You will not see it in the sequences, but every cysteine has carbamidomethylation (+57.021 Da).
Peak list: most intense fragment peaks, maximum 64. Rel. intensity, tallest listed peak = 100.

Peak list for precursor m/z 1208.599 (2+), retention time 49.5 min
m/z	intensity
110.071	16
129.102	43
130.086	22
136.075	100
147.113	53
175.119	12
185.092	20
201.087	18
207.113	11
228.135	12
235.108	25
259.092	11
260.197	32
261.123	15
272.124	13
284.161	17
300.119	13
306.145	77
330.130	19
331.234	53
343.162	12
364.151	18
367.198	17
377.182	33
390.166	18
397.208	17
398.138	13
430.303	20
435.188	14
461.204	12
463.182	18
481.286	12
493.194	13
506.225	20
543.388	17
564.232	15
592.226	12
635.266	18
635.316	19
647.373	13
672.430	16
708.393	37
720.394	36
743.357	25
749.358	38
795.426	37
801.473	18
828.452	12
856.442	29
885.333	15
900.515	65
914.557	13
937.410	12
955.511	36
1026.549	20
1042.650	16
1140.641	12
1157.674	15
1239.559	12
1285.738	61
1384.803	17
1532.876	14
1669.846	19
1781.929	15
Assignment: AAYAEESM[+31.9898]FVGADKLEELVALK
Assignment confidence: 0.90
Elemental formula: C107H170N24O37S; Share of listed intensity explained: 57%; Bonds covered: 17 of 21; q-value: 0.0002
Peak labels:
110.071	16	unassigned
129.102	43	y1-H2O
130.086	22	y1-NH3
136.075	100	imm. Y
147.113	53	y1
175.119	12	unassigned
185.092	20	unassigned
201.087	18	int. AE
207.113	11	int. AY-CO
228.135	12	int. VGA
235.108	25	int. AY
259.092	11	int. EE
260.197	32	y2
261.123	15	unassigned
272.124	13	unassigned
284.161	17	unassigned
300.119	13	unassigned
306.145	77	b3
330.130	19	int. AEE
331.234	53	y3
343.162	12	int. VGAD
364.151	18	int. YAE
367.198	17	unassigned
377.182	33	b4
390.166	18	unassigned
397.208	17	unassigned
398.138	13	int. SM[+31.9898]F
430.303	20	y4
435.188	14	int. AYAE
461.204	12	unassigned
463.182	18	unassigned
481.286	12	unassigned
493.194	13	int. YAEE
506.225	20	b5
543.388	17	y5
564.232	15	unassigned
592.226	12	unassigned
635.266	18	b6
635.316	19	unassigned
647.373	13	unassigned
672.430	16	y6
708.393	37	unassigned
720.394	36	unassigned
743.357	25	unassigned
749.358	38	unassigned
795.426	37	unassigned
801.473	18	y7
828.452	12	unassigned
856.442	29	unassigned
885.333	15	b8
900.515	65	unassigned
914.557	13	y8
937.410	12	b17++
955.511	36	unassigned
1026.549	20	unassigned
1042.650	16	y9
1140.641	12	y10-NH3
1157.674	15	y10
1239.559	12	unassigned
1285.738	61	y12
1384.803	17	y13
1532.876	14	unassigned
1669.846	19	unassigned
1781.929	15	y16

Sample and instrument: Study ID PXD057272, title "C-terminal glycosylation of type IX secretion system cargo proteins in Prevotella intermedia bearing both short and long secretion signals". The analysed material came from Prevotella intermedia ATCC 25611 = DSM 20706. The sample: strain: ATCC 25611; medium: brain-heart infusion and tryptic soy broth with hemin, vitamin K and cysteine; time: 24 h growth. Protease for the digest: trypsin. Source instrument: Orbitrap Fusion Lumos.